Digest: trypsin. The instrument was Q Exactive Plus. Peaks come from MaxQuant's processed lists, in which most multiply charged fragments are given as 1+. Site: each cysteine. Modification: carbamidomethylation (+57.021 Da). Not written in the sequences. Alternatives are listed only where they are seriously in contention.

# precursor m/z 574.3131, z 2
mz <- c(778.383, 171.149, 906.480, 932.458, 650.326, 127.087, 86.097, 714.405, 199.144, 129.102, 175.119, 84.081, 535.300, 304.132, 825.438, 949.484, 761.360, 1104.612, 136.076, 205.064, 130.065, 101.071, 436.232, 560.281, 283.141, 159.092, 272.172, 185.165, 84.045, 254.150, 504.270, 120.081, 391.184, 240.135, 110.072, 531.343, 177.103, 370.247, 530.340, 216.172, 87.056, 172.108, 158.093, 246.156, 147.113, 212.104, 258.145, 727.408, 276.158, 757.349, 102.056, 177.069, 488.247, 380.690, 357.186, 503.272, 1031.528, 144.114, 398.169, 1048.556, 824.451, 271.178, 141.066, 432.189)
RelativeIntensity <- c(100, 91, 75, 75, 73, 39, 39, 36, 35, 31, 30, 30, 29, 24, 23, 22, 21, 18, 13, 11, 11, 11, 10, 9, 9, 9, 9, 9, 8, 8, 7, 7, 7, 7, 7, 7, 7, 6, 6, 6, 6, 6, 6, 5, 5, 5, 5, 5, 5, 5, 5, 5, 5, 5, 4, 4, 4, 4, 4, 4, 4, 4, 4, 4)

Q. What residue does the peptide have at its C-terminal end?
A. Arginine [R].

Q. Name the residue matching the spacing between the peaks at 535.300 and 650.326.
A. Difference 115.026, in line with aspartate (D) (residue mass 115.027).

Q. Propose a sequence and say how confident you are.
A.
1) VVK[Carbamyl]QDVNFR, 0.90

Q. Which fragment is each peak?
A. Q-NH3 immonium 84.045; N immonium 87.056; Q immonium 101.071; F immonium 120.081; y1-NH3 158.093; a2 171.149; y1 175.119; b2 199.144; int(VK[Carbamyl]) 271.178; b3 370.247; y6-H2O++ 380.690; y3 436.232; y4 535.300; y5 650.326; y6-NH3 761.360; y6 778.383; y7-NH3 932.458; y7 949.484; y8-NH3 1031.528; y8 1048.556

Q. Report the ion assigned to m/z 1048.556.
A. m/z 1048.556, ion y8, the last 8 residues (VKQDVNFR), charge 1+.

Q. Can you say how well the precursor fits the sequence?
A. Calc. m/z 574.3146, error -2.5 ppm.